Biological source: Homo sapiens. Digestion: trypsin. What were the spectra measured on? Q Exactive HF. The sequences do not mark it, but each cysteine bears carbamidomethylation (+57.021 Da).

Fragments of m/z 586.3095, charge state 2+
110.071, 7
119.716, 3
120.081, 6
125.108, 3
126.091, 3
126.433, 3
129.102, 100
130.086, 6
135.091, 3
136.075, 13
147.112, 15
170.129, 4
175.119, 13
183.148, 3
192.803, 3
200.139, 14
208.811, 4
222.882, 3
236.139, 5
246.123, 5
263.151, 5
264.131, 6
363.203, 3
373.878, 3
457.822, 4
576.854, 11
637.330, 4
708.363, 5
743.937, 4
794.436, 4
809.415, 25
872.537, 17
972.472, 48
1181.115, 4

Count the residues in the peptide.
The peptide has 10 residues.

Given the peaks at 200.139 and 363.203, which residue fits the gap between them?
Spacing 163.064 -> tyrosine (Y), residue mass 163.063.

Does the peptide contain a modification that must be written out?
No, none to report.

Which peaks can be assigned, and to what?
y8 (972.472); y7 (809.415); b2 (200.139); y1 (175.119); immonium Y (136.075); immonium F (120.081); y6 (708.363); y5 (637.330); b3 (363.203)

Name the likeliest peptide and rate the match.
AKYTASDLFR (0.99)

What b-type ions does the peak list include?
b2 and b3.

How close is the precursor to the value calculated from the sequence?
With a calculated m/z of 586.3089, the error comes to +1.0 ppm.

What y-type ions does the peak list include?
y1, y5, y6, y7 and y8.